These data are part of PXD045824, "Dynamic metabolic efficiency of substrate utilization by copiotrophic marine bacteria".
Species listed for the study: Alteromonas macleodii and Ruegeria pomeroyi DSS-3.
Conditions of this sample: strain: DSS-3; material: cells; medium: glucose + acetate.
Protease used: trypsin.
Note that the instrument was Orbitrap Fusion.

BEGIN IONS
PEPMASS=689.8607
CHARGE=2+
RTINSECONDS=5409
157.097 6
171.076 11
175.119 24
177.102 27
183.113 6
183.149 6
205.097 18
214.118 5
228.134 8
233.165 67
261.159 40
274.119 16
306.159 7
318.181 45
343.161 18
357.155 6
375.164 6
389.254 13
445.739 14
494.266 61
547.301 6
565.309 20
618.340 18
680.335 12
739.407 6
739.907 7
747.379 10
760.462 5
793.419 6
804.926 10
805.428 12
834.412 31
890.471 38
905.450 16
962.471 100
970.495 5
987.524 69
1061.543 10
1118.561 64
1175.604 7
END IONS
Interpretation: FLGVGASEAQIMR
Estimated probability: 99%
Monoisotopic mass: 1377.7075 Da
Precursor mass error: -0.5 ppm
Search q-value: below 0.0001
Order taken from the database: F1-L2, Q10-I11
What each peak is: 962.471: y(9), 233.165: a(2), 1118.561: y(11), 318.181: b(3), 261.159: b(2), 834.412: y(7), 175.119: y(1), 618.340: y(5), 905.450: y(8), 747.379: y(6), 1061.543: y(10), 228.134: int. VGA, 306.159: y(2), 157.097: int. GV, 547.301: y(4), 214.118: int. GVG
Apparently also in the isolation window: GFSTPPIDYINR, 2+, precursor 690.35. Ions: 205.097: b(2), 565.309: y(4), 680.335: y(5), 793.419: y(6), 890.471: y(7), 987.524: y(8), 1175.604: y(10)